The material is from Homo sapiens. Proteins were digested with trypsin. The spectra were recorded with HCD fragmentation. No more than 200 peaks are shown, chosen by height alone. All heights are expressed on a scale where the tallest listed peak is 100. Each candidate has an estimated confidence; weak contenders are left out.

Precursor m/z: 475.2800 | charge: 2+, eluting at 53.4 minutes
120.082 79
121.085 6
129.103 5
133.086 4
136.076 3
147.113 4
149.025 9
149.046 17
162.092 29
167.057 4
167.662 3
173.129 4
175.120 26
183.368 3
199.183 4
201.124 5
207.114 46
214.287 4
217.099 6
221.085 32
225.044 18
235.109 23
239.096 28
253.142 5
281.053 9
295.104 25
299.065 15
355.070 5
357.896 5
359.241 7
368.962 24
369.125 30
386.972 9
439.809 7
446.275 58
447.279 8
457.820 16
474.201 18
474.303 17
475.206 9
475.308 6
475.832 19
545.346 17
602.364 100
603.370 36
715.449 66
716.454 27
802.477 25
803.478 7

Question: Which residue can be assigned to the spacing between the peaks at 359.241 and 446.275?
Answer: The two peaks differ by 87.034; this matches serine (S), residue mass 87.032.

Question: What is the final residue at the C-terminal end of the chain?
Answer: Residue: arginine (R).

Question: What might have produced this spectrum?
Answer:
* FSLGVSAIR: 99%

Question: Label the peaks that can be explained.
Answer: 120.082: immonium F; 121.085: immonium F 13C; 173.129: internal SL-CO; 175.120: y1; 201.124: internal SL; 207.114: a2; 217.099: b2-H2O; 235.109: b2; 359.241: y3; 446.275: y4; 447.279: y4 13C; 545.346: y5; 602.364: y6; 603.370: y6 13C; 715.449: y7; 716.454: y7 13C; 802.477: y8; 803.478: y8 13C

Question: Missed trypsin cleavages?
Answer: No.

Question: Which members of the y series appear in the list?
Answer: y1, y3, y4, y5, y6, y7 and y8.

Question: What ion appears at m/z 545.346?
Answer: The m/z 545.346 peak is y5, meaning the last 5 residues (VSAIR), charge 1+.